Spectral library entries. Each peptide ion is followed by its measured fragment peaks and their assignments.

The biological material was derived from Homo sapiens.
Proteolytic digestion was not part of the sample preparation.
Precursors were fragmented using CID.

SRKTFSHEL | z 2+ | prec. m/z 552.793
151.13 2
151.14 4
178.25 6
197.13 2
221.08 2
223.08 2
225.10 2 int SH
227.11 2 b2-NH3
243.13 7 y2-H2O
267.11 3 int HE
296.10 2
370.12 2
371.12 3
372.24 2 b3
398.20 4 y3
399.72 2
404.71 5
408.73 4
413.72 7 b7-H2O++
414.22 3 b7-NH3++
422.72 36 b7++
442.76 2
456.23 2
463.24 2
464.24 9
469.24 10
472.24 1
473.25 8
473.28 2 b4
478.24 20 b8-H2O++
479.27 2
485.24 3 y4
487.25 100 b8++
487.78 2
495.19 3
495.29 2
496.25 33
496.32 2
496.79 2
520.29 2
520.32 8
520.83 5
521.58 2
525.78 2
526.27 2
528.78 4
529.79 6
534.28 3
534.48 4
534.68 2
534.78 14
535.19 4
537.79 2
569.35 2
620.35 6 b5
632.31 2 y5
689.38 4 b6-H2O
699.41 2
707.38 5 b6
730.35 2
733.35 2 y6
836.49 3
844.44 17 b7
861.45 4 y7
Posterior probability: 99%